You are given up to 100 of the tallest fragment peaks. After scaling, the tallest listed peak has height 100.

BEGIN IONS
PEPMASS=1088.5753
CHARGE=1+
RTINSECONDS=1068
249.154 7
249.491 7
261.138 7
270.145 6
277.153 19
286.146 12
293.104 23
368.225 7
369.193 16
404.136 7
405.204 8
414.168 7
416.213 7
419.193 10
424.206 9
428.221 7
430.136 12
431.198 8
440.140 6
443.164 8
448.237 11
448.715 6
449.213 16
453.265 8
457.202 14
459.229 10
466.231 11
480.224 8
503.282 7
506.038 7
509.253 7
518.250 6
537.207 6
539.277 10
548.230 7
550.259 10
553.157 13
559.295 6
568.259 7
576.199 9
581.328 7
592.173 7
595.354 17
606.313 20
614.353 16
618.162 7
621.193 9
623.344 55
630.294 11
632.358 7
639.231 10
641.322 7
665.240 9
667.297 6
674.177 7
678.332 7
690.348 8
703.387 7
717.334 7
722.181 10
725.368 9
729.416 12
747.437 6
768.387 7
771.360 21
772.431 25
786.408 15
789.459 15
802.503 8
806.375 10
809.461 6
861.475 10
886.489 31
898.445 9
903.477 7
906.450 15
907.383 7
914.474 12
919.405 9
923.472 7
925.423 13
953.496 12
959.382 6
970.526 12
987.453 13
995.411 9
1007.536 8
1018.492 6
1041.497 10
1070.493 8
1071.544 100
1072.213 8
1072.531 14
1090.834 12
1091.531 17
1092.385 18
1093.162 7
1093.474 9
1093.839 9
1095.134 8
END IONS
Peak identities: [(466.231, "y3"), (789.459, "y6"), (903.477, "y7"), (623.344, "b6"), (786.408, "b7"), (914.474, "b8"), (772.431, "y6-NH3"), (886.489, "y7-NH3"), (606.313, "b6-NH3"), (768.387, "b7-H2O"), (595.354, "a6"), (1071.544, "precursor-NH3"), (405.204, "int. IYQ"), (1072.531, "precursor-NH3 isotope")]
Likeliest peptide: NANPLIYQR (prob. 99%)
Chemical formula: C48H77N15O14 | Mass error: -8.7 ppm | Bonds covered: 5 of 8 | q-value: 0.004 | Taxon: Homo sapiens

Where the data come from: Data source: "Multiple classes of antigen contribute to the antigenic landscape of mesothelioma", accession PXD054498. The analysed material came from Homo sapiens. Conditions of this sample: material: pleural effusion cells; clinical group: epithelioid malignant pleural mesothelioma; extract: HLA class I peptides (W6/32 immunoprecipitation). No protease was added before measurement. Data acquired on Bruker Daltonics timsTOF series.